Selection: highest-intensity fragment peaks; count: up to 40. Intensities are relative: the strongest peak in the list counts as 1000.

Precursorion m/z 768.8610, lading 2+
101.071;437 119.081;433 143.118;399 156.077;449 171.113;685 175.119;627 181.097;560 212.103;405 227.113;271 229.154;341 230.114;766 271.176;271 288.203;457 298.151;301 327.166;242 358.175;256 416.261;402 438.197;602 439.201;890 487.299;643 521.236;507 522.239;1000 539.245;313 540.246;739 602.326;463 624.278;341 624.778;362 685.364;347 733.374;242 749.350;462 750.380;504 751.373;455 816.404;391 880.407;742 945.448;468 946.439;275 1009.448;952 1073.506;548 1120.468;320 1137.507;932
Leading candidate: VATQQEM(+15.99)MDAQLR
Match confidence: likely
Lower-ranked matches: VATQQEMM(+15.99)DAQLR (unlikely)
Taxon: Homo sapiens
Neutral mass: 1535.707 Da
Annotated peaks, assuming the first: 101.071 immonium Q; 143.118 a2; 171.113 b2; 175.119 y1; 212.103 internal-TQ-H2O; 230.114 internal-TQ; 271.176 y2-NH3; 288.203 y2; 358.175 internal-TQQ; 416.261 y3; 487.299 y4; 602.326 y5; 624.278 y10-H2O²⁺; 624.778 y10-NH3²⁺; 733.374 y6; 816.404 y7-CH4SO; 880.407 y7; 945.448 y8-CH4SO; 1009.448 y8; 1073.506 y9-CH4SO; 1120.468 y9-NH3; 1137.507 y9

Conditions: Taxonomy: Homo sapiens. Sample conditions: method: Q Exactive, LC-MS/MS. Method used for fragmentation: HCD.